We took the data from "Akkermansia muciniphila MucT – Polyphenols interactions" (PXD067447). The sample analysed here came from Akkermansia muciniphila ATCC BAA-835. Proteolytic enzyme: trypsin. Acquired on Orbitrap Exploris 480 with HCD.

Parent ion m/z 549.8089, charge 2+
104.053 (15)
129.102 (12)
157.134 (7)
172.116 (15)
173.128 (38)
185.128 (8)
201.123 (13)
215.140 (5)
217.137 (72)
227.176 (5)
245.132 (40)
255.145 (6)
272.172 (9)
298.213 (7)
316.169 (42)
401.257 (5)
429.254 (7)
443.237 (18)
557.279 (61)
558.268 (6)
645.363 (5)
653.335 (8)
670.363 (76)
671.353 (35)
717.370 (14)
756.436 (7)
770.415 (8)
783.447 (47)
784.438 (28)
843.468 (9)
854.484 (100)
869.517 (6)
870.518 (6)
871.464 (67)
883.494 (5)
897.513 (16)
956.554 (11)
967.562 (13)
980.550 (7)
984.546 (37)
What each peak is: y2 (272.172); y4 (443.237); y5 (557.279); y6 (670.363); y7 (783.447); y8 (854.484); y9 (967.562); b2 (245.132); b3 (316.169); b4 (429.254); y2-NH3 (255.145); y6-NH3 (653.335); a2 (217.137); a4 (401.257); int(LA-CO) (157.134); int(LA) (185.128); int(LL) (227.176); int(LAL) (298.213); immonium M (104.053)
Assignment: MLALLNGNPR (99%)
Modified residues: none
Formula: C47H83N15O13S
Theoretical neutral mass: 1097.6015 Da
Error: +1.5 ppm
Share of listed intensity explained: 61%
Bonds covered: 7 of 9
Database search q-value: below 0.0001
Source protein: Methylmalonyl-CoA carboxytransferase (Amuc_2034, B2UP73)
Protein's organism: Akkermansia muciniphila
Order not fixed by the main ion series: G7-N8, P9-R10